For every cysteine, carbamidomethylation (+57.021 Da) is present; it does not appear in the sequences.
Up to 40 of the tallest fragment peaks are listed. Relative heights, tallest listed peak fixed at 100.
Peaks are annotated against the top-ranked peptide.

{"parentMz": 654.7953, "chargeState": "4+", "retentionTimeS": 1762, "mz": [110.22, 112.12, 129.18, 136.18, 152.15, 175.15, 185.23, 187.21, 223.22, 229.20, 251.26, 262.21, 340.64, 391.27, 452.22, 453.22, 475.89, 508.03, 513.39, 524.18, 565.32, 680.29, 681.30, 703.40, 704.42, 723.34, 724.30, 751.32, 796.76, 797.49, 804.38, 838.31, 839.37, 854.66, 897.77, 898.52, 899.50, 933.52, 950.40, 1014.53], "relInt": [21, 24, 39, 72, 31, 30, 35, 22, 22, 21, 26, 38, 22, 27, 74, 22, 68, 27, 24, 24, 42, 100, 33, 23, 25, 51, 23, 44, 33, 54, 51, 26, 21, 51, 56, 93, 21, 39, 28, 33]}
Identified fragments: y1 +R (175.15) | y2 +S (262.21) | y3 +E (391.27) | y6 +GCD (723.34) | y7 +N[Deamidated] (838.31) | y14²⁺ (796.76) | y15²⁺ +D (854.66) | y16²⁺ +S (897.77) | y17²⁺ +A (933.52) | b5 (452.22) | b6 +L (565.32) | b7 +D (680.29) | b7²⁺ (340.64) | b8 +A (751.32) | b9-H2O (804.38) | b5 M+1 (453.22) | b7 M+1 (681.30) | y6 M+1 (724.30)
Ranked matches:
  HGDAALDAASDSVRPLTTN[Deamidated]GCDESR (probable, 95%)
Mods: deamidation on N19
Elemental formula: C103H166N34O44S
Calculated monoisotopic mass: 2615.1518 Da
Mass error: +0.1 ppm
Matched intensity: 50%
Backbone bonds with an ion: 12 of 24
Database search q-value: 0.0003
Protein: Phosphohistidine phosphatase SixA (sixA, P76502)
Precursor neutral mass: 2615.152 Da

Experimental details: The sample material stems from Escherichia coli. Sample details: material: cell pellet; medium: Mueller-Hinton II broth; time: overnight culture. The digesting enzyme was trypsin. These are HCD spectra acquired on Orbitrap Fusion Lumos. Fragments were measured at unit resolution, so match them within 0.5 m/z.